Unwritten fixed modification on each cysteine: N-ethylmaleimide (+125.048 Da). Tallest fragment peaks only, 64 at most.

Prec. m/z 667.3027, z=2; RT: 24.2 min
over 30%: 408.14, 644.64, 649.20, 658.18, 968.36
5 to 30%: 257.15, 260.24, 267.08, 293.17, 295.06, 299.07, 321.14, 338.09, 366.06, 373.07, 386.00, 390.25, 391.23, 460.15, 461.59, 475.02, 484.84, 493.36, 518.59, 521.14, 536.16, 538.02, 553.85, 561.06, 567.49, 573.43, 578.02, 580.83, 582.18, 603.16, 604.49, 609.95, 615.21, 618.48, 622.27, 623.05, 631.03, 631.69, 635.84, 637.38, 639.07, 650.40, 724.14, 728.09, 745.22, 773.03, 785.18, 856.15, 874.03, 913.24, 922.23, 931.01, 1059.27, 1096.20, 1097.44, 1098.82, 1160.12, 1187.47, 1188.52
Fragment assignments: y4 460.15 | y5 +T 561.06 | y6 +Y 724.14 | y8 +PF 968.36 | y8²⁺ 484.84 | b2 +CH 366.06 | b4 +PF 609.95 | b5 +Y 773.03 | b6 +T 874.03 | b8 +GQ 1059.27 | b9 +Q 1187.47 | y2-H2O 257.15 | y3-NH3 386.00 | b6-H2O 856.15 | b7-H2O 913.24 | a2 338.09 | a4 582.18 | a5 745.22 | parent-H2O²⁺ 658.18 | b9 isotope 1188.52
Rank 1: CHPFYTGQQK
Confidence: secure
Runners-up: none in contention
Molecular formula: C60H84N16O17S; Calculated monoisotopic mass: 1332.5921 Da; Precursor error: -0.9 ppm; Matched intensity: 39%; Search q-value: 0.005; Measured neutral mass: 1332.591 Da; Order not fixed by the main ion series: C1-H2, P3-F4, G7-Q8

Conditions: Digestion: trypsin. Spectra were acquired by CID fragmentation; the instrument was Orbitrap Fusion Lumos. Fragment tolerance: 0.5 m/z.